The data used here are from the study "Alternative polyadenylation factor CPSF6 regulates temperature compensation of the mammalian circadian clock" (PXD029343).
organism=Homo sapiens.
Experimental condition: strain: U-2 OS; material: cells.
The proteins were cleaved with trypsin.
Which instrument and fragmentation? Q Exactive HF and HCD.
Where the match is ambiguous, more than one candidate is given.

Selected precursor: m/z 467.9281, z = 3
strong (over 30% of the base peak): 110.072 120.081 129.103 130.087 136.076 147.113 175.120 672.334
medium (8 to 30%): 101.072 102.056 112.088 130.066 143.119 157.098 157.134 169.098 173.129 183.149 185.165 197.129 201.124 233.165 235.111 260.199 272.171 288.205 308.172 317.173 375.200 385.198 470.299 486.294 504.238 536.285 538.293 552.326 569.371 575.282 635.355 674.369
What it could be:
#1 KIEVVM[Oxidation]AEPLEK, 90%
Molecular formula: C62H108N14O20S
Calculated monoisotopic mass: 1400.7585 Da
Backbone bonds with an ion: 5 of 11
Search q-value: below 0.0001
Precursor neutral mass: 1400.762 Da
Order not shown by the fragments: K1-V4, M6-A7, P9-E11
Fragment matches:
102.056: imm(E)
129.103: y1-H2O
130.087: y1-NH3
147.113: y1
308.172: y5++
470.299: b4
486.294: y4
569.371: b5
Probable co-eluting peptide: GIHVEVPPAEAER, charge 3, m/z 468.58; its peaks: y1 175.120, y3 375.200, b5 536.285, y5 575.282, b6 635.355, y6 672.334